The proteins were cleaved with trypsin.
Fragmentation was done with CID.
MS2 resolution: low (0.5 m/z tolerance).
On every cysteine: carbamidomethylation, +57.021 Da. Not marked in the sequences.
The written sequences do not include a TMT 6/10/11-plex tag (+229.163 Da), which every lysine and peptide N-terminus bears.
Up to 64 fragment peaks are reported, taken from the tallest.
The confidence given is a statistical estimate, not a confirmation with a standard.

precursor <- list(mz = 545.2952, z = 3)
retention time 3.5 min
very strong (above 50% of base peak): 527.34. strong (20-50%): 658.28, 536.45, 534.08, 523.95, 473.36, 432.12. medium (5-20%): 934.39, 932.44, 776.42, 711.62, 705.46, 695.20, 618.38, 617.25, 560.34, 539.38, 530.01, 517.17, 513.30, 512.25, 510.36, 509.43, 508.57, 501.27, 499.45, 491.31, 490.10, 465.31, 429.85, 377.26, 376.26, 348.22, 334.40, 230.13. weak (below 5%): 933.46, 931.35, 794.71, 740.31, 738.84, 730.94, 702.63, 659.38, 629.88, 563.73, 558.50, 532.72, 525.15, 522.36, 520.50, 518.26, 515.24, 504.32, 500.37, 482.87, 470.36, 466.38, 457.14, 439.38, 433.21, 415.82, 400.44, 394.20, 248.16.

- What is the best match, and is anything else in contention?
  AAEGHYASQNK
How sure: 99%

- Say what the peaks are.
  348.22 b5^2; 376.26 y1; 429.85 b6^2; 465.31 b7^2; 470.36 y6^2; 473.36 a3 or y2-17; 501.27 b3; 530.01 y7-18^2; 629.88 b10^2; 658.28 y10-18^2; 705.46 y4; 776.42 y5

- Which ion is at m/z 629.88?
  m/z 629.88 is due to b10^2, that is, the first 10 residues (AAEGHYASQN), charge 2+.